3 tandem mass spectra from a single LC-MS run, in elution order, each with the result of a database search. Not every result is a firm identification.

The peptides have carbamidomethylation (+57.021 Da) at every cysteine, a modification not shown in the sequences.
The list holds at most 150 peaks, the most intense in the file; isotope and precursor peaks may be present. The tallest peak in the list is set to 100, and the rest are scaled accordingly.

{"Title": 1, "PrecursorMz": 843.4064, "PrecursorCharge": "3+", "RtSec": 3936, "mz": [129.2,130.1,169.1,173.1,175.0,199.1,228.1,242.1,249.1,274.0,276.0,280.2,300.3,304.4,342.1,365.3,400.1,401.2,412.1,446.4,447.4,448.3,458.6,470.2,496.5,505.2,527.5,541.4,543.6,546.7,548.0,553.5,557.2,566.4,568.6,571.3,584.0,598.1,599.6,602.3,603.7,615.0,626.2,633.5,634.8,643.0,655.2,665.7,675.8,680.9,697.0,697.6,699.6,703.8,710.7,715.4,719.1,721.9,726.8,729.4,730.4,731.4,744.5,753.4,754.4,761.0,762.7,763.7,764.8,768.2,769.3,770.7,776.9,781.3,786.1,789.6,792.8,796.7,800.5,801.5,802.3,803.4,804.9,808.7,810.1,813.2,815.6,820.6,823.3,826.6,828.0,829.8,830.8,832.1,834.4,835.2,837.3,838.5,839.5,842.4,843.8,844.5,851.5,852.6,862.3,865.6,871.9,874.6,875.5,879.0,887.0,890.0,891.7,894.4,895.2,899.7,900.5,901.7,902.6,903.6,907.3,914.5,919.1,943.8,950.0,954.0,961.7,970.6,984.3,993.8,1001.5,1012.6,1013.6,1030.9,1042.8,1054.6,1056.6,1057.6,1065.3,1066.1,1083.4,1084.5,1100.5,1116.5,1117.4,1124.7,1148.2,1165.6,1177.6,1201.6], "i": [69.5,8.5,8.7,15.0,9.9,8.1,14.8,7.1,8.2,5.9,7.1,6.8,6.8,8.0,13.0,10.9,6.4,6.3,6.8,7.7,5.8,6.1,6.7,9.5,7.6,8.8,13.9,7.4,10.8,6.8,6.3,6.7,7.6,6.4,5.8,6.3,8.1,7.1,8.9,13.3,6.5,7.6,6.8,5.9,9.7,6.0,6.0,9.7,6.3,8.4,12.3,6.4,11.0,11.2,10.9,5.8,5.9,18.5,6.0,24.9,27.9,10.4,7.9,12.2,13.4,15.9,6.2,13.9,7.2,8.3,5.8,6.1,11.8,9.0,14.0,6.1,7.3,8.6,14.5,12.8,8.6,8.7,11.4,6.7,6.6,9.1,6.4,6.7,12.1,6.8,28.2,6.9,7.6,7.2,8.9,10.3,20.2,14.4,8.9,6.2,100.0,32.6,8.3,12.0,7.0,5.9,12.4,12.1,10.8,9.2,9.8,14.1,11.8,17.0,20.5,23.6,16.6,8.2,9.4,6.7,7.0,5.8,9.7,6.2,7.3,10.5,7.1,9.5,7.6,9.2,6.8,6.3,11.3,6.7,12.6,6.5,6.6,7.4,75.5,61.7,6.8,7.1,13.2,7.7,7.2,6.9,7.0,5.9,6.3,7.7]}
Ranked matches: none found

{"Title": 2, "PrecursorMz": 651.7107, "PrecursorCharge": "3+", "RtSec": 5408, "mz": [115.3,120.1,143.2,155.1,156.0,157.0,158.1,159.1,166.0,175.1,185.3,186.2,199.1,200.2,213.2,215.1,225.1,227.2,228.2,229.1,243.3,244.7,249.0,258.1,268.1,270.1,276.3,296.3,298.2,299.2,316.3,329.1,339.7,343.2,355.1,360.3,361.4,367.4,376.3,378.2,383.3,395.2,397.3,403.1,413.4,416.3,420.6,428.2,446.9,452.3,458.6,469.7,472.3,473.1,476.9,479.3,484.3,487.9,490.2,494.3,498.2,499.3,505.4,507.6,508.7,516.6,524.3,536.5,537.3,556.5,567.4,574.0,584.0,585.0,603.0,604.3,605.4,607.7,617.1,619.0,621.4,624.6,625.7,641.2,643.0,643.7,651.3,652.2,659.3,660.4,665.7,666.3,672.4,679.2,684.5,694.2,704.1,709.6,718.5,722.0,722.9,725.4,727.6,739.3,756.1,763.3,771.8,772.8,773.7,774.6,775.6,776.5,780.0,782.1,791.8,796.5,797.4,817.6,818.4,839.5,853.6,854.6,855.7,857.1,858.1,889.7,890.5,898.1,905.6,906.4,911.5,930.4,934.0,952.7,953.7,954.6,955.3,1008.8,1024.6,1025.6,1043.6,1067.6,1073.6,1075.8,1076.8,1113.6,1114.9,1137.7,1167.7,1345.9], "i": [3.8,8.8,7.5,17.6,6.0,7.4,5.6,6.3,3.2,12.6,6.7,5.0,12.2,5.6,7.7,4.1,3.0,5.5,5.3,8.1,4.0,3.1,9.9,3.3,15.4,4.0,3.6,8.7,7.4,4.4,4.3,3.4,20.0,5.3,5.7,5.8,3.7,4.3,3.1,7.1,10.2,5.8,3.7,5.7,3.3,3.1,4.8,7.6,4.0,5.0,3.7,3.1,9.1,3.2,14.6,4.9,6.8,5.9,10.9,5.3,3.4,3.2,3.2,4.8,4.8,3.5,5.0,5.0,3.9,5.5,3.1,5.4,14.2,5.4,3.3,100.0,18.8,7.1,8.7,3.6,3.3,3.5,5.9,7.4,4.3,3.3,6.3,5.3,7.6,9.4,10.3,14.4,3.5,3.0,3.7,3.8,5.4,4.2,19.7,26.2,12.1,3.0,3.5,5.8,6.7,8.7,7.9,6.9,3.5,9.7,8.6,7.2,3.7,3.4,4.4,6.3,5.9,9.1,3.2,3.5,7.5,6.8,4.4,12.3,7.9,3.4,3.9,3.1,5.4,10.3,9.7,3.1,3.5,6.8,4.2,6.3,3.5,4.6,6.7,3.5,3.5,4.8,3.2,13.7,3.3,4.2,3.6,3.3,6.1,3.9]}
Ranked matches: no reliable match

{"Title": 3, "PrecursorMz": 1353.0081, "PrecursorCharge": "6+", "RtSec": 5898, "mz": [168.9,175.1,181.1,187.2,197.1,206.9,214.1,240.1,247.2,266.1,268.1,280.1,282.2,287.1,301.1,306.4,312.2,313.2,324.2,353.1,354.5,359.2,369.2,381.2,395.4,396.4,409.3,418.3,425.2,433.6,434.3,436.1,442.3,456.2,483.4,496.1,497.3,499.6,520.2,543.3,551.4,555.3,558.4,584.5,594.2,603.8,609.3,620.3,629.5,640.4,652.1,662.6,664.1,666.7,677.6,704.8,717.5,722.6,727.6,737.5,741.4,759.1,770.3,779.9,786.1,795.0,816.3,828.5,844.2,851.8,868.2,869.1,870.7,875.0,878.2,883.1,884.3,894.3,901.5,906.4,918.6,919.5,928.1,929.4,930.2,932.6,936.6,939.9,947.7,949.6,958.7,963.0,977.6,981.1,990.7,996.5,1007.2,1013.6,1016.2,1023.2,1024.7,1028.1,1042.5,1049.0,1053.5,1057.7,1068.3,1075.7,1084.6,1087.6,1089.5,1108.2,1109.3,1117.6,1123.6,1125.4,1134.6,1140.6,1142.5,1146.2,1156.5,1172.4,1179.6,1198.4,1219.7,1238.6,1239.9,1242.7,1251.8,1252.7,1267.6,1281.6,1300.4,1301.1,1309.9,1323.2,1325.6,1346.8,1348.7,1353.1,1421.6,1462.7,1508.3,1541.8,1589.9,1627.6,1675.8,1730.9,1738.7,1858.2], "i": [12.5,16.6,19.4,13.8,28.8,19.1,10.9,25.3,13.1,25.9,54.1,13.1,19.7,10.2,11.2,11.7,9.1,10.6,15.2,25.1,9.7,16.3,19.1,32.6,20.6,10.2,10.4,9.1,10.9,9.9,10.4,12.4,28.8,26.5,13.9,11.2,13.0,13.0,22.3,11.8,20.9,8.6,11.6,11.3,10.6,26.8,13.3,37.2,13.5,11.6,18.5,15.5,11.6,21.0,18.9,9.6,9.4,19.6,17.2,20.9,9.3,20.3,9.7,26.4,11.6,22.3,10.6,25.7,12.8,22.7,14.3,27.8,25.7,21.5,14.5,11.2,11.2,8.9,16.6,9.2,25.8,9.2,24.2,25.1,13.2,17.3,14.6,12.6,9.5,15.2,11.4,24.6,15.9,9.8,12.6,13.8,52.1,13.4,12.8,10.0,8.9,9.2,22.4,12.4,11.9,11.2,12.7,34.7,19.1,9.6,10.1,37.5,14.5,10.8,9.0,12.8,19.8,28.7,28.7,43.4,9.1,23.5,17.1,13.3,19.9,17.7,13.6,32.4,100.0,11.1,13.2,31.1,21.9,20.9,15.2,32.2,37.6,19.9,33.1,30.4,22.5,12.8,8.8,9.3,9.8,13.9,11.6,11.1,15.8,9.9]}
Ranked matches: no peptide assigned

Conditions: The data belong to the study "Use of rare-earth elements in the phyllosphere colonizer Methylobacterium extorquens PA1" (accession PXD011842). The sample comes from Methylorubrum extorquens PA1. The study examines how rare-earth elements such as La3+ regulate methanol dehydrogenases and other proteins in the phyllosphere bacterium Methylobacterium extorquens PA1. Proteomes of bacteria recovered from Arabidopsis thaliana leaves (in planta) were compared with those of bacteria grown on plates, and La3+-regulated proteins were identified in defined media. Sample conditions: strain: PA1; material: bacterial cells. Proteins were subjected to digestion with trypsin. Note that the data were acquired on Orbitrap Fusion with HCD fragmentation. Fragments were measured at unit resolution, so match them within 0.5 m/z.